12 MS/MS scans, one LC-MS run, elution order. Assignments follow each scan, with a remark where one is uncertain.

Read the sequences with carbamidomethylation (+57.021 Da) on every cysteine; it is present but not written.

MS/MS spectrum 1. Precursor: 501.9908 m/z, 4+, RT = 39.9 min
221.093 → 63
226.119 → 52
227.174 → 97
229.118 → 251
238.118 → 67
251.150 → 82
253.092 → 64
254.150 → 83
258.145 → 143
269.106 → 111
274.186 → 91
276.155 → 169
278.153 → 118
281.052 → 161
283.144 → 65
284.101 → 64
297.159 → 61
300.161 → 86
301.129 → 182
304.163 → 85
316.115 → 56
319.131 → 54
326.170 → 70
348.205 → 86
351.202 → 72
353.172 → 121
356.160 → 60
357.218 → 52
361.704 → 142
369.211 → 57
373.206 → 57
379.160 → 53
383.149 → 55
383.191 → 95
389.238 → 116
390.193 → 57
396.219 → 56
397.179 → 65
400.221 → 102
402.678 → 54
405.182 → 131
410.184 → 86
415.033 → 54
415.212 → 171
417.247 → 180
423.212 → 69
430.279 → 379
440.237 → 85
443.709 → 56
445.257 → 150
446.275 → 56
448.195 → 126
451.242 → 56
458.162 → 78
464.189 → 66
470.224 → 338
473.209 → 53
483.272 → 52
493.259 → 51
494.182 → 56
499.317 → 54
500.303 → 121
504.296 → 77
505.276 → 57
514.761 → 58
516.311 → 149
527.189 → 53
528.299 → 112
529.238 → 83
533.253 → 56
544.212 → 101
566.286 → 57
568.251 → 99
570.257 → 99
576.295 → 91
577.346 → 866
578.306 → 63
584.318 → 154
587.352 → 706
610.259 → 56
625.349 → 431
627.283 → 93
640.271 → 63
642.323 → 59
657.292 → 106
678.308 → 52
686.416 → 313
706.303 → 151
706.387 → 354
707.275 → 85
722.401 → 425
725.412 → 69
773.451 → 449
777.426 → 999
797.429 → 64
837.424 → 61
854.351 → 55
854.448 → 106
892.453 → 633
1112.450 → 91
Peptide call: GPQFFYHYQDPPLHMK, 0.90
Mods: none
Elemental formula: C96H129N23O23S
Annotated peaks: y2 278.153 | y3 415.212 | y4 528.299 | y5 625.349 | y6 722.401 | y6^2 361.704 | y7 837.424

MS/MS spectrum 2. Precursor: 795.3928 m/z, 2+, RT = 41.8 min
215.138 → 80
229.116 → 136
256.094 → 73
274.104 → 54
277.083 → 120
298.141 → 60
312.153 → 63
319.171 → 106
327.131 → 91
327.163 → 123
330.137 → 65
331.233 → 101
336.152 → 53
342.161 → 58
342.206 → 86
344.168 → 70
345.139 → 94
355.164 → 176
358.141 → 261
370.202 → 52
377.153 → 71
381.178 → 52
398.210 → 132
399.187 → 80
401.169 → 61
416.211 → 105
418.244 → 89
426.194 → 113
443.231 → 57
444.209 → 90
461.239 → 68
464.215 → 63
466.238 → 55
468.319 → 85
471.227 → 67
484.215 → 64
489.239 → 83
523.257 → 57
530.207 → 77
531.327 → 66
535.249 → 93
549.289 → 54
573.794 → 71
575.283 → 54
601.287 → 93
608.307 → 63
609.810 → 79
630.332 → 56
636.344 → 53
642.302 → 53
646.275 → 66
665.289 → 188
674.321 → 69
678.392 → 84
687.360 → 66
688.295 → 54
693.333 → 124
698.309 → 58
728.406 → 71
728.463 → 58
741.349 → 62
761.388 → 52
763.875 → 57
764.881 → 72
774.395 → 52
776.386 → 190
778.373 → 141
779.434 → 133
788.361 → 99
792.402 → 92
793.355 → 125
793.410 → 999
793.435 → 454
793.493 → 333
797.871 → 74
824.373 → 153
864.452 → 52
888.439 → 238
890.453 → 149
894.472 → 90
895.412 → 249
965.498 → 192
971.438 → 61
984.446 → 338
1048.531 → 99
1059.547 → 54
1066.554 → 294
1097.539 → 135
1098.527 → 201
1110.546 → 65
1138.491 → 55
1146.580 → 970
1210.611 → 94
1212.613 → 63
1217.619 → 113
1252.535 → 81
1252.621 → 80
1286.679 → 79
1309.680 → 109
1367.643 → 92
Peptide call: GESVAPGTLLGTSHTY, 0.85
Mods: none
Elemental formula: C69H108N18O25
Annotated peaks: y6 665.289 | y7 778.373 | y11 1146.580 | y11^2 573.794 | y12 1217.619 | b3 274.104 | b5 444.209 | b3-H2O 256.094 | b4-H2O 355.164 | b5-H2O 426.194 | b6-H2O 523.257 | a5 416.211

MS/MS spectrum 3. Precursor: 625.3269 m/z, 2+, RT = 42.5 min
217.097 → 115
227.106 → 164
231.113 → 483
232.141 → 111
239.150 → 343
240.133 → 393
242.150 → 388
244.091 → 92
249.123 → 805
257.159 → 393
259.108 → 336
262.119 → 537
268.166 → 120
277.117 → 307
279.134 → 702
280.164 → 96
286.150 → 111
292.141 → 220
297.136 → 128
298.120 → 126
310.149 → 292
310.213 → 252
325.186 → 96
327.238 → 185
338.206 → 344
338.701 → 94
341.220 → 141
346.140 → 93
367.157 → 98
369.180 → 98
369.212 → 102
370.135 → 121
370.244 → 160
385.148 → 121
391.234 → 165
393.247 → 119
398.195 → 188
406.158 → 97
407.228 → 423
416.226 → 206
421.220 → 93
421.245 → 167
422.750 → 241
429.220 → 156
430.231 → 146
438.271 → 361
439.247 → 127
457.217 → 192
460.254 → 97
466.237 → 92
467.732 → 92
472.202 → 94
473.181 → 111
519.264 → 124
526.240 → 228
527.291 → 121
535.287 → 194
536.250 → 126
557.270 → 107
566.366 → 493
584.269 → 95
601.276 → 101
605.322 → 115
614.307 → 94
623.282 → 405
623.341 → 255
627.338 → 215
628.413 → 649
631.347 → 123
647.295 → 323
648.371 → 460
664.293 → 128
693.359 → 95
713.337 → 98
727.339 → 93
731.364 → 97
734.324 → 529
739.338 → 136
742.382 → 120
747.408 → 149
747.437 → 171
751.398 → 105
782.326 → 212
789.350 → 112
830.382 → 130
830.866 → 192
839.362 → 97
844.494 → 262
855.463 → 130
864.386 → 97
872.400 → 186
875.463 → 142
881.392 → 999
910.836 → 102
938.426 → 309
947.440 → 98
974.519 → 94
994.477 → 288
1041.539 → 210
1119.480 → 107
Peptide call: EFEPVIQKPY, 0.99
Mods: none
Elemental formula: C60H88N12O17
Annotated peaks: y2 279.134 | y3 407.228 | y4 535.287 | y5 648.371 | y6 747.437 | y7 844.494 | y7^2 422.750 | b2 277.117 | b3 406.158 | y5-NH3 631.347 | b2-H2O 259.108 | b5-H2O 584.269 | a2 249.123 | int(PVI) 310.213 | int(VIQ) 341.220 | int(IQK) 370.244 | int(PVIQ) 438.271 | int(PVIQK) 566.366

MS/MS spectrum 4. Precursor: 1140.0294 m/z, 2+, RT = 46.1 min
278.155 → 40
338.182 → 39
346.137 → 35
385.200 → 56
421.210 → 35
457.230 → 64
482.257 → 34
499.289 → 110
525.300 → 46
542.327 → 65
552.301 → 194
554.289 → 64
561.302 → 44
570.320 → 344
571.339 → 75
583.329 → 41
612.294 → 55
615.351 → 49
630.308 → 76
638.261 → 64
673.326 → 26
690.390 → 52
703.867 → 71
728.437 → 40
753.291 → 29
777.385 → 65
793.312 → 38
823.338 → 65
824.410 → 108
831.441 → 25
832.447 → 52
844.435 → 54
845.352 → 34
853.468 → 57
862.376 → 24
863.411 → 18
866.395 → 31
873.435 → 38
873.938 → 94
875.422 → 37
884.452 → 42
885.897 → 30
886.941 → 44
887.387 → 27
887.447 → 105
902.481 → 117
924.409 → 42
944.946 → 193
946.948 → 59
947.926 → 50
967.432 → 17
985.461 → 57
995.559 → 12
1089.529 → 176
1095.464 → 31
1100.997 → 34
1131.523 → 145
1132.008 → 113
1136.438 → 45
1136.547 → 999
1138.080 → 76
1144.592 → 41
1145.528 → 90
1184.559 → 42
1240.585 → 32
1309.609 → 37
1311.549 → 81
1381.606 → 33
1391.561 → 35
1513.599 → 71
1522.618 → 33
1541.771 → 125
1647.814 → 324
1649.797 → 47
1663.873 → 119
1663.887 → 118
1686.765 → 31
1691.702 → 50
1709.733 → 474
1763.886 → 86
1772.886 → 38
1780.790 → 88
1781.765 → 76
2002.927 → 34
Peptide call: LASNLAPVSDTN[Deamidated]GNMEASEVMK, 0.85
Mods: deamidation on N12
Elemental formula: C93H155N25O37S2
Annotated peaks: y2 278.155 | y8 924.409 | y10 1095.464 | y12 1311.549 | y14 1513.599 | y16 1709.733 | y17 1780.790 | b5 499.289 | b6 570.320 | b9 853.468 | b12 1184.559 | b17 1686.765 | y16-H2O 1691.702 | b5-NH3 482.257 | b6-H2O 552.301 | a6 542.327 | precursor-NH3^2 1131.523

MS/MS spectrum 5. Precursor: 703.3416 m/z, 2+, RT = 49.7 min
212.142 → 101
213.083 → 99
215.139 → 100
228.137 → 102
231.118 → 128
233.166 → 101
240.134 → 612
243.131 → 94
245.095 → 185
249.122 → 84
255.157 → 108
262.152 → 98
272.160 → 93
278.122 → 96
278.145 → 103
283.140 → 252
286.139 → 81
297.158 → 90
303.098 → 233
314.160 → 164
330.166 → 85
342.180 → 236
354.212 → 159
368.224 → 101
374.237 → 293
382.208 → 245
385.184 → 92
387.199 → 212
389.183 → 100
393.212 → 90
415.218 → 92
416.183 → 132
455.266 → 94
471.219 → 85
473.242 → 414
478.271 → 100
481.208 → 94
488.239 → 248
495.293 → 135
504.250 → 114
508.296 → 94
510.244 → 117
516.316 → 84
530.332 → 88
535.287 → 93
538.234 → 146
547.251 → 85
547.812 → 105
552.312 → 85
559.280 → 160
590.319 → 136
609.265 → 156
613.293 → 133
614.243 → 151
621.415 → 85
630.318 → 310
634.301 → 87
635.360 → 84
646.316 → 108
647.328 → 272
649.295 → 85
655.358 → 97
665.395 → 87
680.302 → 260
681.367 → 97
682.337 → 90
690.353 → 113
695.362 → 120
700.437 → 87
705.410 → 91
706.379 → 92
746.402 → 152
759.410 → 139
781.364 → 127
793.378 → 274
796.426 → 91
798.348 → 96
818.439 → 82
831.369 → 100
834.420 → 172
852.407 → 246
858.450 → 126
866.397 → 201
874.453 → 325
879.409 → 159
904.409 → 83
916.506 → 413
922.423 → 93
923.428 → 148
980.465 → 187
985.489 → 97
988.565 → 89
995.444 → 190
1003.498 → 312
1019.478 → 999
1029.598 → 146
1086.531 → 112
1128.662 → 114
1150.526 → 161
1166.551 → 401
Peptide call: [Delta:H(2)C(2)]-VNFPEYAAPESR, 0.85
Mods: an acetaldehyde adduct on the N-terminus
Annotated peaks: y2 262.152 | y4 488.239 | y5 559.280 | y6 630.318 | y7 793.378 | y8 922.423 | y9 1019.478 | y9^2 510.244 | y10 1166.551 | b2 240.134 | b3 387.199 | b5 613.293 | y4-NH3 471.219 | y8-H2O 904.409 | a2 212.142

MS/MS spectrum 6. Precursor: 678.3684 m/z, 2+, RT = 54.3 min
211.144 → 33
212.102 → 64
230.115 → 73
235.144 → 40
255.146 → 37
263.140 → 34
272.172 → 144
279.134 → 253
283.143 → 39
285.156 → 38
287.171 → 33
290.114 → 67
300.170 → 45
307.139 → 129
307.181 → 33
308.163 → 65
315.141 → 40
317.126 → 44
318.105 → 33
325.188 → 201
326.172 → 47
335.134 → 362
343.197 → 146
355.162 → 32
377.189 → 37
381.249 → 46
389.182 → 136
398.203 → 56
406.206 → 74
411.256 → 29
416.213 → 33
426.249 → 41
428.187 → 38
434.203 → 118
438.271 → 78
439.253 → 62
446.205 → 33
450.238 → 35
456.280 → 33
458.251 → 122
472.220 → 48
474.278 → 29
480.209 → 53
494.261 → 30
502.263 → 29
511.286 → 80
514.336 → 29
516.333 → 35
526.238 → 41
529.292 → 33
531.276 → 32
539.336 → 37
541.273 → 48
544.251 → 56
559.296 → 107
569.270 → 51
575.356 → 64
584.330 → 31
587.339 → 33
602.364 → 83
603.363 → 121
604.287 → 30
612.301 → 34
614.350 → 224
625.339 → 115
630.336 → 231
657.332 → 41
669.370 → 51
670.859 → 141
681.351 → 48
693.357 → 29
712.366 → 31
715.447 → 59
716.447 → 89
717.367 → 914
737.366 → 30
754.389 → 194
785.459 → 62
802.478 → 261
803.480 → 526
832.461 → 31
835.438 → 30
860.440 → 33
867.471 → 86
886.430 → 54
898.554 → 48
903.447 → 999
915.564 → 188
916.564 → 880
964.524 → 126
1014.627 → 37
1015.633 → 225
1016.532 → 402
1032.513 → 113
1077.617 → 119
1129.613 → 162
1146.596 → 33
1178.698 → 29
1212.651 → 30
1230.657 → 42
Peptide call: no confident match

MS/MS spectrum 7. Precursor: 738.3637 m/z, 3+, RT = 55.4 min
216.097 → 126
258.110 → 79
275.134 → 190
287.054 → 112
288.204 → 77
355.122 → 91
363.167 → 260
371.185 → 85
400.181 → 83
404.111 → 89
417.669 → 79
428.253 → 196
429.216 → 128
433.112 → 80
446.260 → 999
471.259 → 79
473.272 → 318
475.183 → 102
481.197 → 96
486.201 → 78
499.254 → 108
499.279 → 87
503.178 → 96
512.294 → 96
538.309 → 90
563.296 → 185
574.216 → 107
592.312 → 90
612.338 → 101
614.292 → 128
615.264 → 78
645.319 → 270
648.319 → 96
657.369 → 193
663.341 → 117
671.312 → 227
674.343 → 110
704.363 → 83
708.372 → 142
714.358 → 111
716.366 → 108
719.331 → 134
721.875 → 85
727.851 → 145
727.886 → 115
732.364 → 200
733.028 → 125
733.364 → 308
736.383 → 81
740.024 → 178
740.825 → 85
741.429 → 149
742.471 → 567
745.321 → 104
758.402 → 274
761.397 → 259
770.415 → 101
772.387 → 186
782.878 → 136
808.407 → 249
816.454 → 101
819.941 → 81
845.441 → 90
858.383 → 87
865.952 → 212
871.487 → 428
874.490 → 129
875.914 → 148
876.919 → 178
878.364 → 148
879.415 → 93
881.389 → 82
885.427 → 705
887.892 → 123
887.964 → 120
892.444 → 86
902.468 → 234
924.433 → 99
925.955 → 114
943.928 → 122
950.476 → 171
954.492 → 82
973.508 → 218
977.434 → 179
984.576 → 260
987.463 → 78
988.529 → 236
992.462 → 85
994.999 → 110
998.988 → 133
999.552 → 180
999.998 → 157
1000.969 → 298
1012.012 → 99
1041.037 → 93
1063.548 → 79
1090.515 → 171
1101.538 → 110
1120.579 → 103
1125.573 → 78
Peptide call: SQFVWTQFSELNAHFQSR selected as M+1, 0.50
Annotated peaks: y5 674.343 | y9 1101.538 | y12^2 732.364 | y13^2 782.878 | y14^2 875.914 | y16^2 998.988 | b2 216.097 | b3 363.167 | b5 648.319 | y8-H2O 954.492

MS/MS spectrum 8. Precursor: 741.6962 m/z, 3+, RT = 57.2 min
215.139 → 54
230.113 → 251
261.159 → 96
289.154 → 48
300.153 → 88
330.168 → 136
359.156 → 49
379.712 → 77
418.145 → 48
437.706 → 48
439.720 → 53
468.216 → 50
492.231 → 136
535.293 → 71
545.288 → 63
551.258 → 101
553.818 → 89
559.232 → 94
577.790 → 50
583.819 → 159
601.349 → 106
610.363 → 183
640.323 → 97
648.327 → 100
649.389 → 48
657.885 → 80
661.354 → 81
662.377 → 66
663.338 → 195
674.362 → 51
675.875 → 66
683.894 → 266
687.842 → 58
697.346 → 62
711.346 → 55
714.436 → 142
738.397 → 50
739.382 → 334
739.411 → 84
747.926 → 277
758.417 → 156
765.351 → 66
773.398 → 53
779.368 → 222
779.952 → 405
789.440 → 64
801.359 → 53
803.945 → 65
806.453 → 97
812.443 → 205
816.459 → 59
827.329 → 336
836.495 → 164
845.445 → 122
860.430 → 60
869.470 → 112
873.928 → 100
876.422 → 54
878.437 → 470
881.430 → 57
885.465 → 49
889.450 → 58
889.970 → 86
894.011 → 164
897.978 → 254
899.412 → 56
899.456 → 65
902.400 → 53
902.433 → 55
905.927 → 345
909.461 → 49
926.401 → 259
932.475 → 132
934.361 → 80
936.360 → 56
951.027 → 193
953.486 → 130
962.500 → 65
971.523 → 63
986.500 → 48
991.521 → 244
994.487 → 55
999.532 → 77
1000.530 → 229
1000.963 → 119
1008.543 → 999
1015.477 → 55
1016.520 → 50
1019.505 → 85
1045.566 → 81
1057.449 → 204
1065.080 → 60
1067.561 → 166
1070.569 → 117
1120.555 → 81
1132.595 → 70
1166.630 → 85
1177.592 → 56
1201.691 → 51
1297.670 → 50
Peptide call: HLAVNLGTFNVMVN[Deamidated]GYCAGGK, 0.80
Annotated peaks: y3 261.159 | y5 492.231 | y8 827.329 | y9 926.401 | y10 1057.449 | b5 535.293 | b8 806.453 | b10 1067.561 | b11 1166.630 | b11^2 583.819 | b12 1297.670 | b12-H2O^2 640.323

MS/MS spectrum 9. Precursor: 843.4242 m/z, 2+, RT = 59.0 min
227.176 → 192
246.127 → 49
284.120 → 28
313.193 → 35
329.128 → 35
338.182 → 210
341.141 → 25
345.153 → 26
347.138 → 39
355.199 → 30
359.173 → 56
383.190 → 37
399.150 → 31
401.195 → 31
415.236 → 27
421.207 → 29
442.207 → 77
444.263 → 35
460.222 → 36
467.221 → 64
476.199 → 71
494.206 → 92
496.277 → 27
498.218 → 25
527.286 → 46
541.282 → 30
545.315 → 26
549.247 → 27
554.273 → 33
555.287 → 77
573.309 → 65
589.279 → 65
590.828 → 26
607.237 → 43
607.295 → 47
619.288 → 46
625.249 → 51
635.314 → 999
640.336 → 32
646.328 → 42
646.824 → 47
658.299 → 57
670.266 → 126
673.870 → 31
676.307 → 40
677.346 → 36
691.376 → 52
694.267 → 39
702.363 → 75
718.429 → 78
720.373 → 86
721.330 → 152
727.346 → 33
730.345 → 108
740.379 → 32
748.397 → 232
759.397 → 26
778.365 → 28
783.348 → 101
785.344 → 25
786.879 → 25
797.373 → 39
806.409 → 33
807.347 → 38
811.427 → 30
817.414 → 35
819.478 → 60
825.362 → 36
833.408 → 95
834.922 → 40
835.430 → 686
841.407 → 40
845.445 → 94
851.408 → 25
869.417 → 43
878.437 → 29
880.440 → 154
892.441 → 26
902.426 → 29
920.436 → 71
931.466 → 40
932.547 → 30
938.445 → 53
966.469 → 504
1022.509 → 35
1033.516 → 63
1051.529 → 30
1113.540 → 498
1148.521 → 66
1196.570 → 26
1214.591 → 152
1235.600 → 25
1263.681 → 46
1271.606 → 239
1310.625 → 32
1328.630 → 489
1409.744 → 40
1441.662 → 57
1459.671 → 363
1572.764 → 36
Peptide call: ILMGGTFMSLPAEYR, 0.99
Mods: none
Elemental formula: C76H120N18O21S2
Annotated peaks: y2 338.182 | y3 467.221 | y5 635.314 | y6 748.397 | y7 835.430 | y8 966.469 | y9 1113.540 | y10 1214.591 | y11 1271.606 | y12 1328.630 | y13 1459.671 | y13^2 730.345 | y14 1572.764 | y14^2 786.879 | b2 227.176 | b4 415.236 | b6 573.309 | b7 720.373 | b8 851.408 | b9 938.445 | b10 1051.529 | y7-H2O 817.414 | y10-H2O 1196.570 | y12-H2O 1310.625 | y13-H2O 1441.662 | y13-H2O^2 721.330 | y14-NH3^2 778.365 | b7-H2O 702.363 | b8-H2O 833.408 | b9-H2O 920.436 | b10-H2O 1033.516 | a6 545.315 | int(MGGT) 347.138 | int(LMGG) 359.173

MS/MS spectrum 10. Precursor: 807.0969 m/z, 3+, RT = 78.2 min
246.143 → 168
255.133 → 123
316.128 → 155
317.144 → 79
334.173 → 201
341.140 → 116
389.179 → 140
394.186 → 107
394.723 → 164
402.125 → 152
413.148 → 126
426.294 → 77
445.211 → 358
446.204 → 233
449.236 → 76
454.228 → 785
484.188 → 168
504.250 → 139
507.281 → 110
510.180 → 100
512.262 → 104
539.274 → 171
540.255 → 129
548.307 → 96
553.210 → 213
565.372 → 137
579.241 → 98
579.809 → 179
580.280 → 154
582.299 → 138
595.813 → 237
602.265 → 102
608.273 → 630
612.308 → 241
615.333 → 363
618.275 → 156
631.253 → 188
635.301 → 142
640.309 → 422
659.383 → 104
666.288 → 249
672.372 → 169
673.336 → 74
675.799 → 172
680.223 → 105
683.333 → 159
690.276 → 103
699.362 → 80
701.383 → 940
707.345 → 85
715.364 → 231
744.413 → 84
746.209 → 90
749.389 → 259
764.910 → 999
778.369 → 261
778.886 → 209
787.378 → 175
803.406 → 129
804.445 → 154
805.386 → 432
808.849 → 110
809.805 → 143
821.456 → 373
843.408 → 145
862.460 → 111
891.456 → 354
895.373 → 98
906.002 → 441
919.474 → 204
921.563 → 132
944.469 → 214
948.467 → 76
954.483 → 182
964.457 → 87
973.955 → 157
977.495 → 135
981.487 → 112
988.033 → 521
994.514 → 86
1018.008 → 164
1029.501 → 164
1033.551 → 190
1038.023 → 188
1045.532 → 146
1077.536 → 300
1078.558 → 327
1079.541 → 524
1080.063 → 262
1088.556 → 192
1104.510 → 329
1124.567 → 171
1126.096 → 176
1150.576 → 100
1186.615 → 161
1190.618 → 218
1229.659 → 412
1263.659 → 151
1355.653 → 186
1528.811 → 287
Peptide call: PAFEYGLLPGLAISAMEHYVLK, 0.99
Mods: none
Elemental formula: C115H175N25O30S
Annotated peaks: y5 659.383 | y6^2 394.723 | y7 919.474 | y9 1077.536 | y9^2 539.274 | y10 1190.618 | y10^2 595.813 | y14 1528.811 | y14^2 764.910 | y15^2 821.456 | y18^2 988.033 | y20^2 1126.096 | b4 445.211 | b5 608.273 | b7 778.369 | b8 891.456 | b10 1045.532 | b12 1229.659 | int(YGL) 334.173

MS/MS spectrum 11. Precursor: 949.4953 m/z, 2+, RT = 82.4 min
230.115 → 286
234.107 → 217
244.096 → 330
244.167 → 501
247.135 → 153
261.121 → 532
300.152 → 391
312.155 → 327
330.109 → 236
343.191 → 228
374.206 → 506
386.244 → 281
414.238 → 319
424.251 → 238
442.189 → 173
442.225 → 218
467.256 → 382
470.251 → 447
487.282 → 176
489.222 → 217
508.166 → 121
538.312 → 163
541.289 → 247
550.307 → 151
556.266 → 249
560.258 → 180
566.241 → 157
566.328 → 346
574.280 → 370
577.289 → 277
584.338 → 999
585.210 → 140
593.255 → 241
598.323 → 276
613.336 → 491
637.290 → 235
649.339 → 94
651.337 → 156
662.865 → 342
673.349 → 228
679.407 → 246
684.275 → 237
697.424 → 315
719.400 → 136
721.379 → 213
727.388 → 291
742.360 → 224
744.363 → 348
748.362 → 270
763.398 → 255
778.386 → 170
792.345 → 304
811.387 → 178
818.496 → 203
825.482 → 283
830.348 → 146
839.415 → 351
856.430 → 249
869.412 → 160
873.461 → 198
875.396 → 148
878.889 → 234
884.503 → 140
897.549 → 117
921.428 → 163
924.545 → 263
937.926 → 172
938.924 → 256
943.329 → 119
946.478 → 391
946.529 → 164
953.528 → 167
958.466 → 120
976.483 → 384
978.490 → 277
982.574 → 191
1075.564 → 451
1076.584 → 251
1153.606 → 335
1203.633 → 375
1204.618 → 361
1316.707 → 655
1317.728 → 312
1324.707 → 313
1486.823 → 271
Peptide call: VAELTDNIQQIVEALQN, 0.80
Annotated peaks: y2 261.121 | y3 374.206 | y5 574.280 | y6 673.349 | b3 300.152 | b8 856.430 | b12 1324.707 | y2-NH3 244.096 | y5-H2O 556.266 | b8-NH3 839.415

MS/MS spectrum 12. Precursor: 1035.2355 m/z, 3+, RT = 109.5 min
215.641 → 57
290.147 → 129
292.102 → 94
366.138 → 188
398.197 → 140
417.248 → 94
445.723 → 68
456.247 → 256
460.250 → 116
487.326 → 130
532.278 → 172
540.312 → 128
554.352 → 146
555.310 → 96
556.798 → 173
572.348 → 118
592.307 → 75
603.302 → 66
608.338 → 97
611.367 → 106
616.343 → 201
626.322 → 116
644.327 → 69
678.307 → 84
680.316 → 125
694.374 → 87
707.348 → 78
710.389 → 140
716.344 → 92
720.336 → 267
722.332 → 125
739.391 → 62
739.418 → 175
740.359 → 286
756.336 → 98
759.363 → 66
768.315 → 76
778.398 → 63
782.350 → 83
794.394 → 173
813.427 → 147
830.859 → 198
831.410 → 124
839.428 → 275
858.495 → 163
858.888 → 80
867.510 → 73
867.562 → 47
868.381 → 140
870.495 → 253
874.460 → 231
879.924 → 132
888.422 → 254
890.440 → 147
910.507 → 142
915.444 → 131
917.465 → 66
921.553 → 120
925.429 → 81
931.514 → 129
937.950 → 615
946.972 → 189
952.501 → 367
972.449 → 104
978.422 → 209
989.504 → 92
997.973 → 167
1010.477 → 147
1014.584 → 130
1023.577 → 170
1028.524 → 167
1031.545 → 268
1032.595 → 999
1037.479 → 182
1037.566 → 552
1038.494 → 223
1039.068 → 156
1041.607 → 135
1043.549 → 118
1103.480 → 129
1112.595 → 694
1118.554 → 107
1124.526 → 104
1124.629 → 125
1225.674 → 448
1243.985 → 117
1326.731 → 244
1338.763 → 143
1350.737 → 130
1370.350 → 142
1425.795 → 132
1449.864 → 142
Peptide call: [Acetyl]-LDQVNQVIGIDLLSQSLLPAIVELAEDR, 0.25
Annotated peaks: y2 290.147 | y5 603.302 | y7 831.410 | y10 1112.595 | y10^2 556.798 | y11 1225.674 | y12 1338.763 | y13 1425.795 | b6 740.359 | b7 839.428 | b8 952.501 | b12 1350.737 | y19-H2O^2 1039.068 | y21-NH3^2 1124.629

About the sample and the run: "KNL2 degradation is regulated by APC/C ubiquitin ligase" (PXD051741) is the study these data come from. This one is from Arabidopsis thaliana. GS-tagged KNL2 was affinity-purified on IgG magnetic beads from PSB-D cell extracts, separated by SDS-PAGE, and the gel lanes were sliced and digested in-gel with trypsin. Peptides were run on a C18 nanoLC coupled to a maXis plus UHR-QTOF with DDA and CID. Sample conditions: extract: IgG bead affinity purification, in-gel tryptic digest. Protease for the digest: trypsin. The spectra were recorded on maXis.